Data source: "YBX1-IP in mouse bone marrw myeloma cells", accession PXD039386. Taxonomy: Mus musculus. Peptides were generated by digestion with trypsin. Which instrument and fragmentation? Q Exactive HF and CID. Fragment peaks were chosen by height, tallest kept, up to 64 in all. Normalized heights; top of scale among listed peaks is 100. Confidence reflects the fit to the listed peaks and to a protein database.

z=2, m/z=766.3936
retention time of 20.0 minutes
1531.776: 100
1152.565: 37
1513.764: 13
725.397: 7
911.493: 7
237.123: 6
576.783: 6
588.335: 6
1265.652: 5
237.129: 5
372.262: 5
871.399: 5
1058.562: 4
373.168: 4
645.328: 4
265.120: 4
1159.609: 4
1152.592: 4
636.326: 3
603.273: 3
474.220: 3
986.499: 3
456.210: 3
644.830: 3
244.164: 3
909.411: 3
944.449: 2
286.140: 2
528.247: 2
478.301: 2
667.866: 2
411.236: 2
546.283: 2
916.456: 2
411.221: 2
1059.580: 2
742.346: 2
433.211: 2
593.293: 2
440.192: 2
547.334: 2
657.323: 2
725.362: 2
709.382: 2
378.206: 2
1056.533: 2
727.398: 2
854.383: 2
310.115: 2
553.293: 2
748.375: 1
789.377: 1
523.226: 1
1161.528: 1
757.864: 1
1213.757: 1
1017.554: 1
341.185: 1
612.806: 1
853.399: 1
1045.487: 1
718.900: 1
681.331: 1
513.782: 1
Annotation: 244.164 y2; 372.262 y3; 373.168 b4; 456.210 b5-H2O; 474.220 b5; 588.335 y5; 603.273 b6-H2O; 644.830 y11++; 645.328 y11++ M+1; 725.397 y6; 789.377 b8-H2O; 911.493 y8; 916.456 a9; 944.449 b9; 1045.487 b10; 1058.562 y9; 1159.609 y10; 1531.776 p
Sequence: SGVETFSVHTDKPK - 99%
Modifications: none
Formula: C67H106N18O23
Monoisotopic mass: 1530.7678 Da
Share of listed intensity explained: 52%
Bonds covered: 9 of 13
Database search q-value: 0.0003
Protein match: Tight junction protein 1 (Tjp1, P39447)
Residues: 1585-1598
Measured neutral mass: 1530.773 Da
Termini: one end was not made by the enzyme
Residues the ladder does not order: S1-V3, S7-V8, P13-K14